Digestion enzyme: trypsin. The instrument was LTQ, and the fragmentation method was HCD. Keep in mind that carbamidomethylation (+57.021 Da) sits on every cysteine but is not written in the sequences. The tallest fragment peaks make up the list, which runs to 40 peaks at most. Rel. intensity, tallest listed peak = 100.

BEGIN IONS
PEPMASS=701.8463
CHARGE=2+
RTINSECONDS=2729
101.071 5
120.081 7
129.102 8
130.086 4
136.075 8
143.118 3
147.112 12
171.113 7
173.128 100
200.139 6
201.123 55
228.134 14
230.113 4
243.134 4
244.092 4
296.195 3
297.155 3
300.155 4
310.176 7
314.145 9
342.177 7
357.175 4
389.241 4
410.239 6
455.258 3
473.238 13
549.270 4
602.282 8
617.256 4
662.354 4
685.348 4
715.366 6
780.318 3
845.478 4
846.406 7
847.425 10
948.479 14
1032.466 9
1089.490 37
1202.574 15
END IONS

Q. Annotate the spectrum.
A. 173.13 (a2+), 201.12 (b2+), 1089.49 (y9+), 1202.57 (y10+), 228.13 (int. IGG), 473.24 (y3+), 147.11 (y1+), 1032.47 (y8+), 129.10 (y1-H2O+), 602.28 (y4+), 136.08 (Y immonium), 171.11 (int. IG), 310.18 (y2+), 846.41 (y6+), 410.24 (b5-H2O+), 715.37 (y5+), 130.09 (y1-NH3+), 243.13 (int. LE), 244.09 (int. GGE), 357.18 (int. IGGE), 143.12 (int. IG-CO), 296.20 (b3-H2O+)

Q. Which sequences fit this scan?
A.
- SIIGGEMLEYYK (prob. 99%)

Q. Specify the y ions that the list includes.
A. y1, y2, y3, y4, y5, y6, y8, y9 and y10.

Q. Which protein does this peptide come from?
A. MLP-like protein 423 (MLP423, Q93VR4), residues 87 to 98 (other genes whose proteins hold it: 1).